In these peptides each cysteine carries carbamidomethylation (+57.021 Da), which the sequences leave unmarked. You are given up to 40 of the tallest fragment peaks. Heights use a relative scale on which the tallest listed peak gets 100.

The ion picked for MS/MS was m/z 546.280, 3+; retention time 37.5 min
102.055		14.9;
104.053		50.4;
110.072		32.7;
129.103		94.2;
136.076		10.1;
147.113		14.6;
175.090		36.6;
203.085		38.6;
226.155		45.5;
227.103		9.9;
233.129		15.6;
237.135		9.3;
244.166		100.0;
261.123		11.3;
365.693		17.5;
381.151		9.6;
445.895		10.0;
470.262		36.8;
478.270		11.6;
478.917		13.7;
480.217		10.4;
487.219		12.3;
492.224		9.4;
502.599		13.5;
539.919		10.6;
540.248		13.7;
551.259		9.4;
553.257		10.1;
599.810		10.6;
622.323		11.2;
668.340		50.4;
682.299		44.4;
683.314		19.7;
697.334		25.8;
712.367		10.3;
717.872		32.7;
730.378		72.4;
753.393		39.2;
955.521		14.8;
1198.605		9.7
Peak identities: 147.113: y1, 244.166: y2, 470.262: y4, 730.378: y6, 365.693: y6(2+), 955.521: y8, 478.270: y8(2+), 1198.605: y10, 599.810: y10(2+), 668.340: y11(2+), 445.895: y11(3+), 717.872: y12(2+), 478.917: y12(3+), 753.393: y13(2+), 502.599: y13(3+), 203.085: b2, 553.257: b5, 682.299: b6, 697.334: b12(2+), 129.103: y1-H2O, 226.155: y2-H2O, 712.367: y6-H2O, 175.090: a2, 227.103: internal EP, 233.129: internal PY-CO, 237.135: internal VH, 261.123: internal PY, 381.151: internal HNE, 487.219: internal PYPE, 102.055: imm E, 104.053: imm M, 110.072: imm H, 136.076: imm Y
Leading candidate: MAVHNEPKPYPEPK
Posterior probability: 99%
Modified residues: none
Elemental formula: C74H113N19O21S
Bond coverage: 10 of 13
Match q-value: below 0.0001
Neutral mass: 1635.818 Da
Stretches of unproven order: P7-K8, P9-Y10, P11-E12

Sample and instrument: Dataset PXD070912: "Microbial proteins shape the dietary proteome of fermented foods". Sample conditions: material: tempeh; extract: SDS lysate, S-Trap tryptic peptides. Digestion protease: trypsin. The mass spectrometer used was Orbitrap Exploris 480, with HCD as the fragmentation method.